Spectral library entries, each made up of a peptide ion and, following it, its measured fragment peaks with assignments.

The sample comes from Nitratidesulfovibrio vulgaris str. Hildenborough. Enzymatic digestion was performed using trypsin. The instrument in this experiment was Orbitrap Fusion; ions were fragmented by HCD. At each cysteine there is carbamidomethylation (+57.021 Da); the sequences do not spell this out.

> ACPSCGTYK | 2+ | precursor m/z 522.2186
115.087 [12] / 126.055 [2] / 136.076 [2] "imm. Y" / 138.560 [2] / 138.648 [2] / 141.066 [2] / 147.113 [2] "y1" / 149.046 [10] / 150.045 [2] / 151.042 [4]
157.098 [2] / 160.043 [2] / 166.054 [5] / 167.056 [13] / 168.056 [6] / 169.053 [6] / 173.478 [16] / 176.020 [2] / 178.054 [9] / 198.023 [2]
204.081 [16] "a2" / 204.452 [2] / 210.026 [3] / 215.049 [24] / 223.064 [5] / 224.065 [5] / 232.076 [24] "b2" / 239.096 [2] / 244.093 [2] / 256.479 [2]
281.052 [5] / 282.053 [6] / 283.049 [7] / 299.063 [23] / 300.063 [35] / 301.060 [39] / 302.847 [2] / 310.177 [6] "y2" / 319.108 [2] "internal CGT" / 344.979 [2]
345.979 [5] / 346.975 [11] / 347.975 [11] / 360.030 [2] / 361.028 [7] / 362.027 [9] / 363.214 [2] / 402.145 [2] "internal PSCG" / 406.686 [17] "y7++" / 416.039 [5]
417.036 [8] / 418.037 [22] / 459.039 [2] / 468.247 [4] "y4" / 485.184 [8] / 503.194 [5] "internal PSCGT" / 628.279 [12] "y5" / 638.262 [2] / 648.250 [3] / 666.256 [2] "internal PSCGTY"
684.273 [2] / 715.312 [19] "y6" / 794.354 [10] "y7-H2O" / 812.365 [100] "y7"
Confidence: 0.99